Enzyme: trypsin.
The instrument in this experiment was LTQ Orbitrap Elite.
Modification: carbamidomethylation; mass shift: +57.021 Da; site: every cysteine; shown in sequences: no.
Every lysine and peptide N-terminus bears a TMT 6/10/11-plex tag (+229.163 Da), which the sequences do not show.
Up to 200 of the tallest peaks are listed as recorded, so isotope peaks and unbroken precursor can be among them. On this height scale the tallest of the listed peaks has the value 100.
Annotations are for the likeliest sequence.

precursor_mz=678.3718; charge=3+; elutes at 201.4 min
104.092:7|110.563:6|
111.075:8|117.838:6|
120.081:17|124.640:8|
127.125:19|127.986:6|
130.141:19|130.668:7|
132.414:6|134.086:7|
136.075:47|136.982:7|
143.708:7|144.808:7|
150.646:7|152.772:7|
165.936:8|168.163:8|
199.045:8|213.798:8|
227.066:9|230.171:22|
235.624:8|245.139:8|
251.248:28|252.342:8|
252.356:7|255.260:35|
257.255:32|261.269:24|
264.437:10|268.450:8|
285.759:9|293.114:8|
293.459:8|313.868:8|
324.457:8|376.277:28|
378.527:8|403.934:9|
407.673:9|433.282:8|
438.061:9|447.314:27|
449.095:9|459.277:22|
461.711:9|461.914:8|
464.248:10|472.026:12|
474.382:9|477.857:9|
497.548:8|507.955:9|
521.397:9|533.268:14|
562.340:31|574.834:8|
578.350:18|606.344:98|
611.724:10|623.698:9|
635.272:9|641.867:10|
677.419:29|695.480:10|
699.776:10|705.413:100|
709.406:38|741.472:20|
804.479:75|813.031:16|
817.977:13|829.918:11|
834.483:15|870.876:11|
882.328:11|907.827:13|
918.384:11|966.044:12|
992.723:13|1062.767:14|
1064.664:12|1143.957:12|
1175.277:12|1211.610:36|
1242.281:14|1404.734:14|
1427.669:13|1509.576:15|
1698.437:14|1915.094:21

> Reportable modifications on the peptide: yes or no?
No modification to report.

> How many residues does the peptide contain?
Peptide length = 14 residues.

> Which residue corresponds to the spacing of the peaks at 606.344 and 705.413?
The match is valine (V): gap 99.069, residue mass 99.068.

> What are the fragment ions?
376.277,y1
447.314,y2
562.340,y3
709.406,y4
459.277,b3
606.344,b4
705.413,b5
804.479,b6
1211.610,b9
578.350,a4
677.419,a5
120.081,imm F
136.075,imm Y
230.171,whole tag
127.125,reporter
130.141,reporter

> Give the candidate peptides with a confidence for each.
GTAFVVYEDIFDAK [99%]

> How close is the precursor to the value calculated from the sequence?
The error is +0.6 ppm relative to the theoretical m/z of 678.3714.

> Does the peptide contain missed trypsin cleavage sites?
No missed cleavages.